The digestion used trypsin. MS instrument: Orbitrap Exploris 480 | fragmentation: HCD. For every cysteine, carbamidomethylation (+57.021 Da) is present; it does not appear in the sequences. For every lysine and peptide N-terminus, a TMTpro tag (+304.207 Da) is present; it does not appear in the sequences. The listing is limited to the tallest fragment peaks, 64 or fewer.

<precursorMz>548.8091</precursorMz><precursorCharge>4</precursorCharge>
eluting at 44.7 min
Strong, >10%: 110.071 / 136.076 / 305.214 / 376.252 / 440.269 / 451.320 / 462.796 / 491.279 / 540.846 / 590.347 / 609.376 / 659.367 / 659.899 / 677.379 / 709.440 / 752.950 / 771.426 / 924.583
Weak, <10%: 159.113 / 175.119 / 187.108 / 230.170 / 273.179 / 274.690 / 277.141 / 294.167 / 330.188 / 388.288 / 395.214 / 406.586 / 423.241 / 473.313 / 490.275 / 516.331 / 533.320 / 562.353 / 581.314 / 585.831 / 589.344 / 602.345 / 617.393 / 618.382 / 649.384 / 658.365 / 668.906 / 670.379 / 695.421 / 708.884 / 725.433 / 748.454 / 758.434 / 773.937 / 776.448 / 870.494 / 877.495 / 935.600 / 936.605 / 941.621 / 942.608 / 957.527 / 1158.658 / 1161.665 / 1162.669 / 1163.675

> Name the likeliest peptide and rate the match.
{"ADVSVTHRPPLS(ph)PK": "99%"}

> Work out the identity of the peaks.
b2 491.279 | b4 677.379 | y9-98^2 659.899 | b3 590.347 | b4-18 659.367 | y8-98^2 609.376 | y1 451.320 | y6-98 924.583 | Imm-H 110.071 | y11-98^2 752.950 | y7-98^2 540.846 | y6-98^2 462.796 | y10-98^2 709.440 | intact tag 305.214 | b1 376.252 | THR internal 395.214 | y8^2 658.365 | y2^2 274.690 | b8^2 585.831 | VS-28 internal 159.113 | b12-98^2 773.937 | b5 776.448 | HR internal 294.167 | y3-98 617.393 | a3 562.353 | y9^2 708.884 | a4 649.384 | VS internal 187.108 | b6 877.495 | a5 748.454 | b9^3 423.241

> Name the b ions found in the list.
b1, b2, b3, b4, b5, b6, b8 and b9.

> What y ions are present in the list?
y1, y2, y8 and y9.

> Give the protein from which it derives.
Ribonucleoprotein PTB-binding 1 (RAVER1, Q8IY67), residues 3 to 16.

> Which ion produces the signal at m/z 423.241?
Peak m/z 423.241 -> b9^3: the first 9 residues (ADVSVTHRP), charge 3+.